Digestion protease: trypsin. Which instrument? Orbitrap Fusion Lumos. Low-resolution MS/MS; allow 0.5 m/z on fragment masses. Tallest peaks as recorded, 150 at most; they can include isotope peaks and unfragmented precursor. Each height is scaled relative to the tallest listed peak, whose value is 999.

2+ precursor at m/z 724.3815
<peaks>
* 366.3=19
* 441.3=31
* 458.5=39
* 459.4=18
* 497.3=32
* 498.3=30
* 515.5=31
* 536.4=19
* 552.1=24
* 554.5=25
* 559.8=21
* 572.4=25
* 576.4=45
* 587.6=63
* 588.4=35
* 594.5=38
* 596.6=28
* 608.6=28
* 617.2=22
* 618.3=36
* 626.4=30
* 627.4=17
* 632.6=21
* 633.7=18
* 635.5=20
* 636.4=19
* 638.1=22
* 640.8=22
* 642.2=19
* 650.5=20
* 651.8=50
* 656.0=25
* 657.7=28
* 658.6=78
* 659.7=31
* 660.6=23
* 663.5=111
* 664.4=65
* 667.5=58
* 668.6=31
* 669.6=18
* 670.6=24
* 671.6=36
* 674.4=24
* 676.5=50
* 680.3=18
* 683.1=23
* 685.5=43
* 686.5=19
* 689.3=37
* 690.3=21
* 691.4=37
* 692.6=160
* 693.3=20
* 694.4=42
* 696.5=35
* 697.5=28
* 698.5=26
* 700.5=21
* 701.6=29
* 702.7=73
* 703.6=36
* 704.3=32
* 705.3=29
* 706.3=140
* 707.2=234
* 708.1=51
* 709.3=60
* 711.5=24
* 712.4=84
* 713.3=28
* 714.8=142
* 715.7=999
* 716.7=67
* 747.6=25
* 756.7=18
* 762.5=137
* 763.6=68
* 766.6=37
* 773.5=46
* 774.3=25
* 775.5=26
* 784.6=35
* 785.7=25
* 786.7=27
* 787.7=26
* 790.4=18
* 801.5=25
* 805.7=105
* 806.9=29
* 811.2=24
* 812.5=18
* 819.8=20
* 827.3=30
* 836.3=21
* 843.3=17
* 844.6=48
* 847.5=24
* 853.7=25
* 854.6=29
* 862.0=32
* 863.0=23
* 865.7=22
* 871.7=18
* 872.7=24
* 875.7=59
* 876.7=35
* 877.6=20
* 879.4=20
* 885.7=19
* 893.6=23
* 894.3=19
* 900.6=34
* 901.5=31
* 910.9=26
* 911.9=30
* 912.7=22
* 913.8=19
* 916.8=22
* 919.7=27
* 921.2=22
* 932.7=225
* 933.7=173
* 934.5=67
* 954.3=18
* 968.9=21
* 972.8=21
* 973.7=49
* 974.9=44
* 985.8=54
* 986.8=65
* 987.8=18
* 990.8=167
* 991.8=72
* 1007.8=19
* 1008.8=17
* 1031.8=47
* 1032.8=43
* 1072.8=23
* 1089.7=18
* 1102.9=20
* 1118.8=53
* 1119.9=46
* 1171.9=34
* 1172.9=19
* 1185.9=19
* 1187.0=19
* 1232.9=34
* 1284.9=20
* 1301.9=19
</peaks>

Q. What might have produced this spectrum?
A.
1) QSGGQGQFAEVVIK (99%)

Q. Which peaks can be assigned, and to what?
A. y5 = 587.6 | y6 = 658.6 | y7 = 805.7 | y8 = 933.7 | y9 = 990.8 | y10 = 1118.8 | y12 = 1232.9 | b6 = 515.5 | b5-NH3 = 441.3 | b7-NH3 = 626.4 | b8-NH3 = 773.5 | b9-NH3 = 844.6 | a8 = 762.5 | p-H2O++ = 715.7 | y6 isotope = 659.7 | b8-NH3 isotope = 774.3 | y7 isotope = 806.9 | y8 isotope = 934.5 | y9 isotope = 991.8 | y10 isotope = 1119.9

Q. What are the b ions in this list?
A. b6.

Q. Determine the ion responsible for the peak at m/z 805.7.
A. For m/z 805.7, the assignment is y7: the last 7 residues (FAEVVIK), charge 1+.

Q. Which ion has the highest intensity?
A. That peak, m/z 715.7, is p-H2O++: the whole peptide after loss of water.

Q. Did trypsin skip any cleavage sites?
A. Zero.